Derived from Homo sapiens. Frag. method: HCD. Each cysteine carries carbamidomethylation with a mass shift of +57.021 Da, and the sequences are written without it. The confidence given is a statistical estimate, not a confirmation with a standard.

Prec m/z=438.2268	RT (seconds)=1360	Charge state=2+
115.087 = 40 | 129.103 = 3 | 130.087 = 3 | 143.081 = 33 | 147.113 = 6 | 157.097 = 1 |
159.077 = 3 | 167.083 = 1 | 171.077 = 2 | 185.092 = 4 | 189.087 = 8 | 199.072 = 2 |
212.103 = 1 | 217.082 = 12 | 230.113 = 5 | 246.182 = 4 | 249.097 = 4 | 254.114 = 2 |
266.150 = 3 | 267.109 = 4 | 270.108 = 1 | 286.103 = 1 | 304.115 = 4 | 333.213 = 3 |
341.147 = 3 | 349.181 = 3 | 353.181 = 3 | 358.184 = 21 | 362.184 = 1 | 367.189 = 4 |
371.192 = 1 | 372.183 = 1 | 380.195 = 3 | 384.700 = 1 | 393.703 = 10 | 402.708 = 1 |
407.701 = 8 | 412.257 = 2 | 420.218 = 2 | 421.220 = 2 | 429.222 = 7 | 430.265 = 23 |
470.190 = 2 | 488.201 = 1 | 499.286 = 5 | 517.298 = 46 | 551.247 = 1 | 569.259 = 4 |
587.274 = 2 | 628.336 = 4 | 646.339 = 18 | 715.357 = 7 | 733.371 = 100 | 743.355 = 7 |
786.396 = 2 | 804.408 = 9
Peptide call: AASESPSVK - almost certain
PTMs: none
Elemental formula: C36H62N10O15
Monoisotopic mass: 874.4396 Da
Precursor error: -0.6 ppm
Intensity explained: 87%
Bond coverage: 8 of 8
From protein: Oxidoreductase NAD-binding domain-containing protein 1 (OXNAD1, Q96HP4)
Species: Homo sapiens
Measured neutral mass: 874.439 Da
Order not shown by the fragments: none
Peaks accounted for: 115.087 a2+ | 129.103 y1-H2O+ | 130.087 y1-NH3+ | 143.081 b2+ | 147.113 y1+ | 157.097 internal SP-CO | 159.077 internal AS | 167.083 internal SP-H2O | 185.092 internal SP | 189.087 internal SE-CO | 199.072 internal SE-H2O | 212.103 b3-H2O+ | 217.082 internal SE | 230.113 b3+ | 246.182 y2+ | 286.103 internal SES-H2O | 304.115 internal SES | 333.213 y3+ | 341.147 b4-H2O+ | 358.184 y7-H2O++ | 367.189 y7++ | 371.192 internal SPSV | 393.703 y8-H2O++ | 402.708 y8++ | 412.257 y4-H2O+ | 429.222 precursor-H2O++ | 430.265 y4+ | 499.286 y5-H2O+ | 517.298 y5+ | 646.339 y6+ | 715.357 y7-H2O+ | 733.371 y7+ | 786.396 y8-H2O+ | 804.408 y8+